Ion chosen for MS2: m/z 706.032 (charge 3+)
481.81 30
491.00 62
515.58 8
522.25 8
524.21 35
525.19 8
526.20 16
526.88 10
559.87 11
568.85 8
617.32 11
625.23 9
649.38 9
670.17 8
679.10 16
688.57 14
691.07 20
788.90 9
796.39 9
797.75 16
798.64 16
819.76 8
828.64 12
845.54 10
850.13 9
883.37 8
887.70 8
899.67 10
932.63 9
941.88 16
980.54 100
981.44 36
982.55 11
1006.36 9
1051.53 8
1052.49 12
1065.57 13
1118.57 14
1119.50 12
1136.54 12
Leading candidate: YASSITIDTLAPSFTSAATAK
ID confidence: good
Mods: none
Calculated mass: 2115.0736 Da
Explained intensity: 67%
Bond coverage: 10 of 20
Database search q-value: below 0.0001
Precursor neutral mass: 2115.074 Da
Residues whose order the peaks leave open: Y1-A2, S3-I5, T6-I7, D8-L10, T15-S16, T19-K21
Fragment ions: y10-18(2+) = 481.81 | y10(2+) = 491.00 | b5 = 522.25 | b10-18(2+) = 524.21 | y11(2+) = 526.20 | b11-18(2+) = 559.87 | b11(2+) = 568.85 | b12(2+) = 617.32 | y7 = 649.38 | y14(2+) = 691.07 | y8 = 796.39 | b16(2+) = 828.64 | y9 = 883.37 | b18(2+) = 899.67 | y19(2+) = 941.88 | y10 = 980.54 | y10 isotope = 981.44 | y11 = 1051.53 | b10 = 1065.57 | b11 = 1136.54

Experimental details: Organisms in this study: Bathymodiolus thermophilus and Bathymodiolus azoricus. Recorded for this sample: material: gill tissue. Cleaved with trypsin. Low-resolution MS/MS; allow 0.5 m/z on fragment masses.